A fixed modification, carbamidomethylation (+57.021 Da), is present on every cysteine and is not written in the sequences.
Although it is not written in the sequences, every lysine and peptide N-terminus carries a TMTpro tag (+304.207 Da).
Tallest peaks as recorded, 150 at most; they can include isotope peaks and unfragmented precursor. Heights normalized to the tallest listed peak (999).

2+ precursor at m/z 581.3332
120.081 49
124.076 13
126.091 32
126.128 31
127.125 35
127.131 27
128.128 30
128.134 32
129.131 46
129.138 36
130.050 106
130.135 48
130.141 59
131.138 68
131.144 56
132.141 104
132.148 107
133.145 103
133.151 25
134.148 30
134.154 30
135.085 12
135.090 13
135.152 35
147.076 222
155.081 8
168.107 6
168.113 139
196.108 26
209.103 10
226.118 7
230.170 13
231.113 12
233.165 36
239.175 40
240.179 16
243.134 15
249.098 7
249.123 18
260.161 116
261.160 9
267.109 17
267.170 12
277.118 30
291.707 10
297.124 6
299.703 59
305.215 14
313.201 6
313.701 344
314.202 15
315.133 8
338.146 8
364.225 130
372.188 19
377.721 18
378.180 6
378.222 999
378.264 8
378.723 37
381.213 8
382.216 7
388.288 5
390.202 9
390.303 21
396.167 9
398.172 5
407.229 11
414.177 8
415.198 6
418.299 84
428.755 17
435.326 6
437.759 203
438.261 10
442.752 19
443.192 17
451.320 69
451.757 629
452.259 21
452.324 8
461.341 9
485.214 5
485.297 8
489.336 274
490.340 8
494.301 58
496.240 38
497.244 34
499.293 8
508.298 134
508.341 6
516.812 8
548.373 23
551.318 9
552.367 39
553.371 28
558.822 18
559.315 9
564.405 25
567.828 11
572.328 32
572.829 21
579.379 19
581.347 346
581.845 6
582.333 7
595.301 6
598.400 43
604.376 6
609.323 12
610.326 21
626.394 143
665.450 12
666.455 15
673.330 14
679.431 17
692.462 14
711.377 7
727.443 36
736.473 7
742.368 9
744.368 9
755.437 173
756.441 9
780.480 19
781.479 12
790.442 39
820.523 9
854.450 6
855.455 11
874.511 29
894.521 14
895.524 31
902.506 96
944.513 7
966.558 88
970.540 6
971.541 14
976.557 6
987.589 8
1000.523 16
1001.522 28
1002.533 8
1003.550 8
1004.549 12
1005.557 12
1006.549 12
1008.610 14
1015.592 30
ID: LAHEFLQ (confidence 0.98)
Theoretical neutral mass: 1160.6514 Da
Precursor mass error: +0.3 ppm
Bond coverage: 6 of 6
From protein: Inositol 1,4,5-trisphosphate-gated calcium channel ITPR1 (Itpr1, P11881)
Taxon: Mus musculus
Cleavage: one end was not made by the enzyme
Order not fixed by the main ion series: none
Peaks accounted for:
y1 147.076
y2 260.161
y3 407.229
y5 673.330
y6 744.368
b1 418.299
b2 489.336
b3 626.394
b4 755.437
b4^2 378.222
b5 902.506
b5^2 451.757
b6 1015.592
b6^2 508.298
y2-NH3 243.134
y3-NH3 390.202
b5-H2O^2 442.752
b6-H2O^2 499.293
a1 390.303
a2 461.341
a3 598.400
a4 727.443
a5 874.511
a6 987.589
precursor-H2O^2 572.328
internal AH 209.103
internal FL-CO 233.165
internal HE-H2O 249.098
internal EF-CO 249.123
internal FL 261.160
internal HE 267.109
internal EF 277.118
internal AHE 338.146
internal HEF-H2O 396.167
internal HEF 414.177
internal AHEF 485.214
imm. F 120.081
intact tag 305.215
reporter ion 126.128
reporter ion 127.125
reporter ion 127.131
reporter ion 128.128
reporter ion 128.134
reporter ion 129.131
reporter ion 129.138
reporter ion 130.135
reporter ion 130.141
reporter ion 131.138
reporter ion 131.144
reporter ion 132.141
reporter ion 132.148
reporter ion 133.145
reporter ion 133.151
reporter ion 134.148
reporter ion 134.154
reporter ion 135.152
b4^2+i 378.723
b5^2+i 452.259
b2+i 490.340
precursor-H2O^2+i 572.829
b4+i 756.441

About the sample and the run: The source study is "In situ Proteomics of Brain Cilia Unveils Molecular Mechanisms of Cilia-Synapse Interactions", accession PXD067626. Origin (species): Mus musculus. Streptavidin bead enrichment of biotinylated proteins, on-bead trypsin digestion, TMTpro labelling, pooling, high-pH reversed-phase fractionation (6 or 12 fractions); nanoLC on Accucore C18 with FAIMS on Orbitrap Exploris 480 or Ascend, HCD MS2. Conditions of this sample: extract: streptavidin-enriched biotinylated proteins; fraction: fraction 5. Proteins were subjected to digestion with trypsin. The technique used to fragment the peptides was HCD.